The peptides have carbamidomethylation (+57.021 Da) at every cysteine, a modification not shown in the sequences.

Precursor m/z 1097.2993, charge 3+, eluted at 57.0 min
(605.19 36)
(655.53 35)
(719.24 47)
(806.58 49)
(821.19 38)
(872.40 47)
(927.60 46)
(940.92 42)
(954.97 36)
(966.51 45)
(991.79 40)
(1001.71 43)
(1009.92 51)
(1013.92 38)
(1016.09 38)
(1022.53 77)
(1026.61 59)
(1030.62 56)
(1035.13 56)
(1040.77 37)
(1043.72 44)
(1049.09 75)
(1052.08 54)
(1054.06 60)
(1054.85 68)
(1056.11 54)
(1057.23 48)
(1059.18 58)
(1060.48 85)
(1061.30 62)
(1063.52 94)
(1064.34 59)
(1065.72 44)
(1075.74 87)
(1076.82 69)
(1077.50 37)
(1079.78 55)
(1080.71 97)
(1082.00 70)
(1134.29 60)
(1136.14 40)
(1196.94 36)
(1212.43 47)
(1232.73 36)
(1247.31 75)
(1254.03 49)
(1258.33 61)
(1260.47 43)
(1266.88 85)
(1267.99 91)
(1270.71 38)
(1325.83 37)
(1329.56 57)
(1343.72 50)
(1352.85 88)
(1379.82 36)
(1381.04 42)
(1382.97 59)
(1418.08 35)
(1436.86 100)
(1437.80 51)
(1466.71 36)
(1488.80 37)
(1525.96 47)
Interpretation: LLSDRTKLVETSLVNAIGISVAHTALNLNVK (90%)
Molecular formula: C145H253N41O45 | Monoisotopic mass: 3288.8769 Da | Error: -0.3 ppm | Intensity explained: 20% | Cleavages seen: 10 of 30 | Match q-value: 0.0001 | Protein: Pyruvate kinase (pyk, Q99TG5) | Neutral mass: 3288.876 Da | Order not shown by the fragments: L1-S3, D4-V9, E10-S12, L13-I17, A22-H23, A25-K31
Fragment assignments: 872.40 -> y8, 927.60 -> b8 or b17++, 1026.61 -> b9, 1056.11 -> b20++, 1080.71 -> y10, 1260.47 -> b24++, 1266.88 -> y12, 1343.72 -> b12, 1379.82 -> y13, 1436.86 -> y14, 1437.80 -> y14 13C, 1488.80 -> y28++

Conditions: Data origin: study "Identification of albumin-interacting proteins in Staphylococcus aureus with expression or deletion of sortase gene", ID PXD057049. Organism of origin: Staphylococcus aureus. Experimental condition: genotype: srtA deletion; treatment: albumin bait; extract: albumin pull-down. Proteolysis: trypsin. The peptide ions were fragmented by CID; the mass spectrometer was LTQ Orbitrap Elite. MS2 resolution: low (0.5 m/z tolerance).